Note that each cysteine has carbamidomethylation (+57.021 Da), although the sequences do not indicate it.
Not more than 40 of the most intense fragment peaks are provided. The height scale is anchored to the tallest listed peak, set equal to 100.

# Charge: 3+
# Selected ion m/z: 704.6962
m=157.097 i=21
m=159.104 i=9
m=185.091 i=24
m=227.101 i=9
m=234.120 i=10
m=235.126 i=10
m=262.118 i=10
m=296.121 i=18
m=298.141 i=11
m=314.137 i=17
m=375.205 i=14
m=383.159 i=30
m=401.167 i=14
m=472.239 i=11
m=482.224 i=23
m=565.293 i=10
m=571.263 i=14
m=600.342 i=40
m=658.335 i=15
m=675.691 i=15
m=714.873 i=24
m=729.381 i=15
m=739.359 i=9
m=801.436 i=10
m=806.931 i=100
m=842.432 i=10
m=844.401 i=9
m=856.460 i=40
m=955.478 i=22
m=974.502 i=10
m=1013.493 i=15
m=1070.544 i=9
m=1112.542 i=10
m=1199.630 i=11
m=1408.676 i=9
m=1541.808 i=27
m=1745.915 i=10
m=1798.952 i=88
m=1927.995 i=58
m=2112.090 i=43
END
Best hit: SPESVALIWERDEPGTAVR, 99%
PTMs: none
Elemental formula: C92H146N26O31
Monoisotopic mass: 2111.0647 Da
Error: +1.0 ppm
Matched intensity: 74%
Order not fixed by the main ion series: S1-P2, P14-R19
Ions assigned: 806.931: y14 2+; 1798.952: y16; 1927.995: y17; 856.460: y15 2+; 600.342: y6; 383.159: b4-H2O; 1541.808: y13; 714.873: y12 2+; 185.091: b2; 482.224: b5-H2O; 955.478: y17-H2O 2+; 157.097: a2; 296.121: b3-H2O; 314.137: b3; 658.335: y11 2+; 729.381: y7; 401.167: b4; 571.263: b6; 565.293: y10 2+; 1112.542: b10; 844.401: y8; 227.101: int. PE

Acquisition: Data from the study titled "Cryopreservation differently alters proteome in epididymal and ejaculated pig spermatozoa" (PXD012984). The sample under study is from Sus scrofa domesticus. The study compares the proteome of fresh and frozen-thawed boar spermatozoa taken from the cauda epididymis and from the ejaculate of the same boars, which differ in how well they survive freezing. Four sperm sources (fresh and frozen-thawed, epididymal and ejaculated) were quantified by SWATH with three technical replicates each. Recorded for this sample: material: spermatozoa. Digestion of the proteins employed trypsin. MS/MS acquired on TripleTOF 5600.